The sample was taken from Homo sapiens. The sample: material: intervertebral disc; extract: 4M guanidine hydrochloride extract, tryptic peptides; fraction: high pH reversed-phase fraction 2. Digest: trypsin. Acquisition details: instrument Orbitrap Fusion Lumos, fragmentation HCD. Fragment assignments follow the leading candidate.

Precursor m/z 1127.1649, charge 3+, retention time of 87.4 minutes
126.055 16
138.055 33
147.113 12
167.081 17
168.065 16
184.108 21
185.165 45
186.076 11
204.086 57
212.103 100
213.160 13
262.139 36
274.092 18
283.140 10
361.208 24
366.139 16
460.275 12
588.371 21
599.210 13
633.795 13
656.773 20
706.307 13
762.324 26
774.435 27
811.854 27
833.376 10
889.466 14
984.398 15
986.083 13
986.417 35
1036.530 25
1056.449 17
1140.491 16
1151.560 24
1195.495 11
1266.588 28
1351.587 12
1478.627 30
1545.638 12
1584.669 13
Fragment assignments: y1 = 147.113, y2 = 262.139, y3 = 361.208, y4 = 460.275, y5 = 588.371, y7 = 774.435, y8 = 889.466, y9 = 1036.530, y10 = 1151.560, y11 = 1266.588, y11++ = 633.795, y13 = 1545.638, y27++ = 1478.627, y29+++ = 1056.449, b2 = 213.160, a2 = 185.165, internal PGQ = 283.140
Candidate: LVPNPGQEDADRDGVGDVC(triox)QDDFDADKVVDK [0.40]; another sequence or form [0.60]
Measured neutral mass: 3378.473 Da